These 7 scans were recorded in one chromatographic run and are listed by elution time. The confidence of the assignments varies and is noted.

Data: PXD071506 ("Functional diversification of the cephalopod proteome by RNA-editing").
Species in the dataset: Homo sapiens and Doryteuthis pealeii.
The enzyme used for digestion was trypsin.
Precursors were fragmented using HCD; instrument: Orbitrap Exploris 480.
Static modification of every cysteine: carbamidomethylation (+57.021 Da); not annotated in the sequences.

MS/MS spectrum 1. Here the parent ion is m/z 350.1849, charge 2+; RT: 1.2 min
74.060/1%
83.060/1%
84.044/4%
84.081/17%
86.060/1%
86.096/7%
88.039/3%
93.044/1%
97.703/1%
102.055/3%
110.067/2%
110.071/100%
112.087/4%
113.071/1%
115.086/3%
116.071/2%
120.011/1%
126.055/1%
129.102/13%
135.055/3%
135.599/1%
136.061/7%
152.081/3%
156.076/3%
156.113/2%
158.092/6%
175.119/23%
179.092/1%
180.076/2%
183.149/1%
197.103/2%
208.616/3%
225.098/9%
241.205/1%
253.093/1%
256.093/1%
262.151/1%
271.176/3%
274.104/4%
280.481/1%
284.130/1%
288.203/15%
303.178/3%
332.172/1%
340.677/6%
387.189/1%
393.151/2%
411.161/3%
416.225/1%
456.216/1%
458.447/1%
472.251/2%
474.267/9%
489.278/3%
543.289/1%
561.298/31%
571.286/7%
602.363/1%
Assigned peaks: none
Interpretation: unknown

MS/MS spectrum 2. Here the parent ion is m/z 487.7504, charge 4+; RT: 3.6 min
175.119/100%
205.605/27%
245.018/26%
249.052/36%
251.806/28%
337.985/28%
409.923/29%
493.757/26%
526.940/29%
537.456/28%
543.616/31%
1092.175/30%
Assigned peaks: none
Interpretation: none found

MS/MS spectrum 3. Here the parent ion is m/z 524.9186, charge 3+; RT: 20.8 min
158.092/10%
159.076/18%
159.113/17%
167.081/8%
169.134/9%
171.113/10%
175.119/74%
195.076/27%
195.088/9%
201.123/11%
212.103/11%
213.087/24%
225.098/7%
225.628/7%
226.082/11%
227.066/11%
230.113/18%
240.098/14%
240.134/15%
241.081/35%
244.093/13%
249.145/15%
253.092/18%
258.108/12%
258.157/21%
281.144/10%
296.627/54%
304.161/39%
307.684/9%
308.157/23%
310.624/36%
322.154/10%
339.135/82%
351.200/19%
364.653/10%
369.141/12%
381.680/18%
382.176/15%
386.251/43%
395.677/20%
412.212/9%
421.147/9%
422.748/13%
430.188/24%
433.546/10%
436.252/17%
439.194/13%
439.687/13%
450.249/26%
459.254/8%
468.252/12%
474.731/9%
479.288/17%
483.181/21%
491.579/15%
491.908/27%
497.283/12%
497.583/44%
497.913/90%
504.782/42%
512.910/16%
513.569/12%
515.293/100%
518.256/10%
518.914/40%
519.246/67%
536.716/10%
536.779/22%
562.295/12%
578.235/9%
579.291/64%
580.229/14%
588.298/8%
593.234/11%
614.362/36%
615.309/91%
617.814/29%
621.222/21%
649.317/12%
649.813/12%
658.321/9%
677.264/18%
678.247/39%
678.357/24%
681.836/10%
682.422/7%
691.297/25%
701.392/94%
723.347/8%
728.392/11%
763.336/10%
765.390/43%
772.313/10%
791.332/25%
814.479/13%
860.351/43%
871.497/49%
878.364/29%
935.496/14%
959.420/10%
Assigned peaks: 175.119 is y1, 322.154 is y2, 450.249 is y3, 225.628 is y3(2+), 579.291 is y4, 678.357 is y5, 765.390 is y6, 935.496 is y8, 468.252 is y8(2+), 536.779 is y9(2+), 658.321 is y11(2+), 258.108 is b2, 158.092 is y1-NH3, 258.157 is y2-CH4SO, 386.251 is y3-CH4SO, 515.293 is y4-CH4SO, 281.144 is y4-H2O(2+), 614.362 is y5-CH4SO, 701.392 is y6-CH4SO, 814.479 is y7-CH4SO, 871.497 is y8-CH4SO, 436.252 is y8-CH4SO(2+), 504.782 is y9-CH4SO(2+), 649.317 is y11-H2O(2+), 649.813 is y11-NH3(2+), 240.098 is b2-H2O, 241.081 is b2-NH3, 369.141 is b3-NH3, 483.181 is b4-H2O, 621.222 is b5-NH3, 310.624 is b5-H2O(2+), 677.264 is b6-H2O, 678.247 is b6-NH3, 339.135 is b6-H2O(2+), 791.332 is b7-NH3, 395.677 is b7-H2O(2+), 878.364 is b8-NH3, 439.194 is b8-H2O(2+), 439.687 is b8-NH3(2+), 230.113 is a2, 518.914 is precursor-H2O(3+), 519.246 is precursor-NH3(3+)
Interpretation: QEQDHGLSVEKM(ox)R (prob. 99%)
Theoretical neutral mass: 1571.7362 Da | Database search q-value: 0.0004

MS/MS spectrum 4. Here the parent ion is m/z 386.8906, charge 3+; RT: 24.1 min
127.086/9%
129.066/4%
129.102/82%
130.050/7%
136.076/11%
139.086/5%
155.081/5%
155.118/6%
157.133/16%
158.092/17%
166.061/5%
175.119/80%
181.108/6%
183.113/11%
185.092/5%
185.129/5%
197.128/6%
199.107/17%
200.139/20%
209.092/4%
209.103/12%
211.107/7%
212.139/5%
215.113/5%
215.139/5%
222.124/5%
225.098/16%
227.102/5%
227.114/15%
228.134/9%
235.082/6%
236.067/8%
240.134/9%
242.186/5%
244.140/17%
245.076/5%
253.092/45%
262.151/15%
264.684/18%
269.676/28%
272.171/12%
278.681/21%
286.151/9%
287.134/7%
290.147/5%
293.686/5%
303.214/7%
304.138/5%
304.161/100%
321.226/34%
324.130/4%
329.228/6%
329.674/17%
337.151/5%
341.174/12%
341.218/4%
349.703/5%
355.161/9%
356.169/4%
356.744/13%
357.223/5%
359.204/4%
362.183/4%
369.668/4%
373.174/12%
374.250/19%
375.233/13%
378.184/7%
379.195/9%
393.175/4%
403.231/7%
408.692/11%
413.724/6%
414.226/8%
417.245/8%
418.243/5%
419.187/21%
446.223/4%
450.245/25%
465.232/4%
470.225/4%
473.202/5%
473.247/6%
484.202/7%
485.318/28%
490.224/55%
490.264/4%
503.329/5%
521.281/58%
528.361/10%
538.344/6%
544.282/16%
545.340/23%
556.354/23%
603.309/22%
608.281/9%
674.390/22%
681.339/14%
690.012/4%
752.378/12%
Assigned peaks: 175.119 is y1, 304.161 is y2, 419.187 is y3, 490.224 is y4, 603.309 is y5, 244.140 is b2, 357.223 is b3, 485.318 is b4, 556.354 is b5, 278.681 is b5(2+), 158.092 is y1-NH3, 286.151 is y2-H2O, 287.134 is y2-NH3, 473.202 is y4-NH3, 227.114 is b2-NH3, 538.344 is b5-H2O, 269.676 is b5-H2O(2+), 329.228 is a3, 528.361 is a5
Interpretation: SRIKALADER (prob. 99%)
Theoretical neutral mass: 1157.6517 Da | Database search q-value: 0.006

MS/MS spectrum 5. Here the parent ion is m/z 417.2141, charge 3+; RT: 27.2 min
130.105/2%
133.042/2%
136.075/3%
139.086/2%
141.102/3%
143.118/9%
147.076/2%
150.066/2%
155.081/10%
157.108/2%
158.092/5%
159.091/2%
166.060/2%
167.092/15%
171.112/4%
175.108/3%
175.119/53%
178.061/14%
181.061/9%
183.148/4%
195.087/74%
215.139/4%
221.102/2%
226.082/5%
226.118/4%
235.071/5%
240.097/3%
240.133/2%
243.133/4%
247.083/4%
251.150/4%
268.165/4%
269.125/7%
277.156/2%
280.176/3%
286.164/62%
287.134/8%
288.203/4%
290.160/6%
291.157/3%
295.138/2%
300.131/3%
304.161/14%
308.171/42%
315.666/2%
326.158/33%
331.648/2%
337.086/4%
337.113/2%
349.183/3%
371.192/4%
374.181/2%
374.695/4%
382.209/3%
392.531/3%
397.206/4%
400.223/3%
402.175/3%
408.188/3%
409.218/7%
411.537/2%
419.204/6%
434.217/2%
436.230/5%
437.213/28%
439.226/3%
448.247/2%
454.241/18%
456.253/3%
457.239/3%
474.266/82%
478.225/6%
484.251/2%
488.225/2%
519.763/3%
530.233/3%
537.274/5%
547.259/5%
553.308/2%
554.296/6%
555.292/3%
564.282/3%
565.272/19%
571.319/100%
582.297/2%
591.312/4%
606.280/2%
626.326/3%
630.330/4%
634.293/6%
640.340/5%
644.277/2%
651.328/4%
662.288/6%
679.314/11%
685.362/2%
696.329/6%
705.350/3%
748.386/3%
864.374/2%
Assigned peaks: 175.119 is y1, 304.161 is y2, 226.118 is y3(2+), 565.272 is y4, 679.314 is y5, 171.112 is b2, 571.319 is b6, 286.164 is b6(2+), 685.362 is b7, 157.108 is y1-H2O, 158.092 is y1-NH3, 287.134 is y2-NH3, 547.259 is y4-H2O, 662.288 is y5-NH3, 331.648 is y5-NH3(2+), 240.133 is b3-H2O, 553.308 is b6-H2O, 554.296 is b6-NH3, 277.156 is b6-H2O(2+), 143.118 is a2, 411.537 is precursor-NH3(3+)
Interpretation: GLSGKQNNFER (prob. 85%)
Theoretical neutral mass: 1248.6211 Da | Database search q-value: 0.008 | From protein: Doublesex- and mab-3-related transcription factor 2 (DMRT2, Q9Y5R5) | Position in protein: 179-189

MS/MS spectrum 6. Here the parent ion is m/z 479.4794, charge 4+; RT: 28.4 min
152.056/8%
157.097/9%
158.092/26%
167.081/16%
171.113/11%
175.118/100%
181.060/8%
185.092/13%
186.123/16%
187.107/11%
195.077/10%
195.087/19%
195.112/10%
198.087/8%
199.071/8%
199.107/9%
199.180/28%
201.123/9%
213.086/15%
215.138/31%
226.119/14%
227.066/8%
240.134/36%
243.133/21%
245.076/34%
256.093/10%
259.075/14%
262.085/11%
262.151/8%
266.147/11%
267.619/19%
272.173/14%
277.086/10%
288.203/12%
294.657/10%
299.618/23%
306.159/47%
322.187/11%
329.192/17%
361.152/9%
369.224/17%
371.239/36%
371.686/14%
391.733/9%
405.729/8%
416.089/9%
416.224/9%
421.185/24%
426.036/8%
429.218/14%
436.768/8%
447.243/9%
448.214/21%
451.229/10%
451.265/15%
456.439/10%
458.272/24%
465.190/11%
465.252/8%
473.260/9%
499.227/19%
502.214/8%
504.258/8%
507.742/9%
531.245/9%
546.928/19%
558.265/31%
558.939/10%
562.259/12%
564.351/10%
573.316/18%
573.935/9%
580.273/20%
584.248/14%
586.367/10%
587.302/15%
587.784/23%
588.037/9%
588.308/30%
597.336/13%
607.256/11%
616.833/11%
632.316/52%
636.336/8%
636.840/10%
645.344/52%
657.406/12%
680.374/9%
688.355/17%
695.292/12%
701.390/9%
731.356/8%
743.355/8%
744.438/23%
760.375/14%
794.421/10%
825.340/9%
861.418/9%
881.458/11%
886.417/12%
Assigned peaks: 175.118 is y1, 371.239 is y3, 186.123 is y3(2+), 458.272 is y4, 586.367 is y5, 657.406 is y6, 744.438 is y7, 436.768 is y8(2+), 573.316 is y11(2+), 616.833 is y12(2+), 645.344 is y13(2+), 416.089 is b3, 158.092 is y1-NH3, 636.336 is y13-H2O(2+), 185.092 is b2-CH4SO, 636.840 is y13-H2O(2+) iso1
Interpretation: M(ox)TS(ph)PIGSGSEKSAKSPVR (prob. 75%) or M(ox)T(ph)SPIGSGSEKSAKSPVR (prob. 20%)
From protein: Neurofilament protein (NF220, Q25388) | Position in protein: 715-732

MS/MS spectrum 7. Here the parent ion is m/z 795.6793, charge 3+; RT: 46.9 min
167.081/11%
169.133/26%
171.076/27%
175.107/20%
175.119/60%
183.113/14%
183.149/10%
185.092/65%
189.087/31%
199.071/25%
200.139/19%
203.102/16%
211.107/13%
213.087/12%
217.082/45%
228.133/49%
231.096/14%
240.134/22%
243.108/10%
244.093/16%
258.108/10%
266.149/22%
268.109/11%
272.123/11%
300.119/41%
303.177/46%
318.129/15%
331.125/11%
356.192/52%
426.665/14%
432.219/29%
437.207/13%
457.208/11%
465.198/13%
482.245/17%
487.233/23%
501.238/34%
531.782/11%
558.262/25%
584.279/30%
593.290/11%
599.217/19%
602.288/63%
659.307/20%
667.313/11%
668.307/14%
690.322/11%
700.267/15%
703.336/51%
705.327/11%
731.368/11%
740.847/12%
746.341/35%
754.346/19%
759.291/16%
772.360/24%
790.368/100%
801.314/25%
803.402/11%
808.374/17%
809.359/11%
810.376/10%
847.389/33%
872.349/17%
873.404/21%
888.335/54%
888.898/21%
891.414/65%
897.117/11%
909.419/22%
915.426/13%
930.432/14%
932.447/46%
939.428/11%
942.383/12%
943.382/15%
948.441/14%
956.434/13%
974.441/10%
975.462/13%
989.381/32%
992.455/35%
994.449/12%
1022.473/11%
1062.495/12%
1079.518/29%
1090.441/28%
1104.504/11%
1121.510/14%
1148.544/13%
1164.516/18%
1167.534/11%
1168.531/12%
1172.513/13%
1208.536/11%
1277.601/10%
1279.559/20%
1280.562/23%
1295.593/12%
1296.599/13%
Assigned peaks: 175.119 is y1, 303.177 is y2, 432.219 is y3, 599.217 is y4, 700.267 is y5, 801.314 is y6, 888.335 is y7, 989.381 is y8, 1090.441 is y9, 228.133 is b2, 356.192 is b3, 487.233 is b4, 803.402 is b7, 932.447 is b8, 1079.518 is b9, 1295.593 is b11, 501.238 is y4-H3PO4, 602.288 is y5-H3PO4, 703.336 is y6-H3PO4, 790.368 is y7-H3PO4, 891.414 is y8-H3PO4, 992.455 is y9-H3PO4, 1121.510 is y10-H3PO4, 1208.536 is y11-H3PO4, 211.107 is b2-NH3, 915.426 is b8-NH3, 1062.495 is b9-NH3, 1148.544 is b10-H2O, 200.139 is a2, 171.076 is ST-H2O internal, 175.107 is TT-CO internal, 185.092 is TT-H2O internal, 189.087 is ST internal, 199.071 is SE-H2O internal, 203.102 is TT internal, 213.087 is TE-H2O internal, 217.082 is SE internal, 231.096 is TE internal, 243.108 is NQ internal, 258.108 is EQ internal, 300.119 is STE-H2O internal, 318.129 is STE internal, 465.198 is STEF internal, 1296.599 is b11 iso1
Interpretation: LNQMKSTEFSETTSTTS(ph)EQR (prob. 98%)
Theoretical neutral mass: 2384.0203 Da | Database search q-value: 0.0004 | From protein: Clathrin assembly protein AP180 (AP180, Q9U6M6) | Position in protein: 354-373